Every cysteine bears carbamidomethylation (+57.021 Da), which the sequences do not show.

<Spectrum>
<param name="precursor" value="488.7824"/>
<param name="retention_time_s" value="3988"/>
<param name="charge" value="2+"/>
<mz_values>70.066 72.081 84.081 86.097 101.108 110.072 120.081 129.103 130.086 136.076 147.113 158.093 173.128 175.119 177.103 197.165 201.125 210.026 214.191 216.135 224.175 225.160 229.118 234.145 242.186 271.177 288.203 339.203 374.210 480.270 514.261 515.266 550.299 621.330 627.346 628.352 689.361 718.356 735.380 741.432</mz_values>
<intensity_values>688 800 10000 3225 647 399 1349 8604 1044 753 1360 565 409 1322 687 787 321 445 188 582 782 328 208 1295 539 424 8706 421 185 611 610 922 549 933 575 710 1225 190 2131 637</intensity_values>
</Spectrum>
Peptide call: KLNAFDLR - 50% / KINAFDLR - 50%
Matched peaks under the best match:
175.119	y(1) +R
288.203	y(2) +L
550.299	y(4) +FD
621.330	y(5) +A
735.380	y(6) +N
242.186	b(2) +KL
689.361	b(6)
158.093	y(1)-NH3
271.177	y(2)-NH3
718.356	y(6)-NH3
224.175	b(2)-H2O
225.160	b(2)-NH3
339.203	b(3)-NH3
101.108	a(1)
214.191	a(2)
480.270	prec-NH3++
201.125	int DL-CO
229.118	int DL
84.081	immonium K-NH3
86.097	immonium L/I
120.081	immonium F

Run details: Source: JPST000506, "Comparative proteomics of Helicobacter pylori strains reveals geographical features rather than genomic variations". Recorded for this sample: organism: Helicobacter pylori. Protease: trypsin.